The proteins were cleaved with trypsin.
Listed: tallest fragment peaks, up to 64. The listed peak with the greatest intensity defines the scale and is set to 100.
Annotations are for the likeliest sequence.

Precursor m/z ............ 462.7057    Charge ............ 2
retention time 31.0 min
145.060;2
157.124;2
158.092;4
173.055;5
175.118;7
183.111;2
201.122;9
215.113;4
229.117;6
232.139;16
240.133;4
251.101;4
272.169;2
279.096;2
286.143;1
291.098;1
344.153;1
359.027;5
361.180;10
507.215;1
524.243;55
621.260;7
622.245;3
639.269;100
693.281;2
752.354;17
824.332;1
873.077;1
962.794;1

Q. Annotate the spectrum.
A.
- 175.118: y1
- 232.139: y2
- 361.180: y3
- 524.243: y4
- 639.269: y5
- 752.354: y6
- 173.055: b2
- 158.092: y1-NH3
- 215.113: y2-NH3
- 344.153: y3-NH3
- 507.215: y4-NH3
- 621.260: y5-H2O
- 622.245: y5-NH3
- 145.060: a2
- 201.122: internal DI-CO
- 229.117: internal DI
- 251.101: internal DY-CO
- 279.096: internal DY

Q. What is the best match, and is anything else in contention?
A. GDIDYEGR
Assignment confidence: very strong, 99%

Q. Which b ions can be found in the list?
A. b2.